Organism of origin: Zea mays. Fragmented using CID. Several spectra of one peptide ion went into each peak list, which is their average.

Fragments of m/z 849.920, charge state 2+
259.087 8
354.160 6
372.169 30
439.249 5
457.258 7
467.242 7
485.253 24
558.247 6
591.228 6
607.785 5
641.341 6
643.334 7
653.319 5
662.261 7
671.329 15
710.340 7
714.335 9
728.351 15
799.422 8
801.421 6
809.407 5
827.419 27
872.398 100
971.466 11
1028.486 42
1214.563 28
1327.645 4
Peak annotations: 872.398 y8, 1028.486 y10, 372.169 b3, 1214.563 y11, 827.419 b7, 485.253 b4, 728.351 b6, 671.329 b5, 971.466 y9, 799.422 a7, 259.087 b2, 457.258 a4, 662.261 y6, 467.242 b4-H2O, 643.334 a5, 710.340 b6-H2O, 591.228 y5, 354.160 b3-H2O, 653.319 b5-H2O, 809.407 b7-H2O, 607.785 y11^2+, 1327.645 y12
Plausible peptides:
* EELIWGVPLAGDDER 99%
PTMs: none
Formula: C75H115N19O26
Matched intensity: 92%
Order taken from the database: P8-L9, G11-R15